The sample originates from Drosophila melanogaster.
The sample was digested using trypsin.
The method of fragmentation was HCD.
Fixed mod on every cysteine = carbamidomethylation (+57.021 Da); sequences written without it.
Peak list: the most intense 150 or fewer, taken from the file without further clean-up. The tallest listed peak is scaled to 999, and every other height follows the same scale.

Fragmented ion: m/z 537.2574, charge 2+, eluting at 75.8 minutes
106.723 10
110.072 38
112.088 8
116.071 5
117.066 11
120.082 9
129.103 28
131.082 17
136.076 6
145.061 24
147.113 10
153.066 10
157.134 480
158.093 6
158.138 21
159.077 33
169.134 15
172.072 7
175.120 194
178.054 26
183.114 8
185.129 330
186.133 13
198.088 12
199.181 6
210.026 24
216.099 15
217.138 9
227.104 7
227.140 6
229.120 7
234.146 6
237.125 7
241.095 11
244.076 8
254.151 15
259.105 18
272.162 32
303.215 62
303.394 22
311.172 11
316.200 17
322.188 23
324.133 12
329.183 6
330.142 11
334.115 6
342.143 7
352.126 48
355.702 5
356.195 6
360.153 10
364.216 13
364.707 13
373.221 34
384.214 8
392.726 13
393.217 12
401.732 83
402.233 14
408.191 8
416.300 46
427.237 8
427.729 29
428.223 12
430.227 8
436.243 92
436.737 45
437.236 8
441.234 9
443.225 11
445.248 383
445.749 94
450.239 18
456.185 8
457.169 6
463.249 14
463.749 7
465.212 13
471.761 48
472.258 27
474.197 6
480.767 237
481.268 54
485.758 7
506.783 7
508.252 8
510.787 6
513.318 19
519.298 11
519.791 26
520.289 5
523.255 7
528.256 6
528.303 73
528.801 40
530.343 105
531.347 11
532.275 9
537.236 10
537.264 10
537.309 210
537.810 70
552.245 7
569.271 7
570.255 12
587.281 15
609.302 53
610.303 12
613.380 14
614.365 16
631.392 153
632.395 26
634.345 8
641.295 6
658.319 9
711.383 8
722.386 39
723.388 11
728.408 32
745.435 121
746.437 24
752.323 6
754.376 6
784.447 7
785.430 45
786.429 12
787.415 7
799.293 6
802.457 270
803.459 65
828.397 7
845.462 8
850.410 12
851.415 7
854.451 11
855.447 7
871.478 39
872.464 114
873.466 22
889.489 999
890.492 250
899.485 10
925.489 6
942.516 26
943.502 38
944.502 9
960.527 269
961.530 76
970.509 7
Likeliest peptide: none found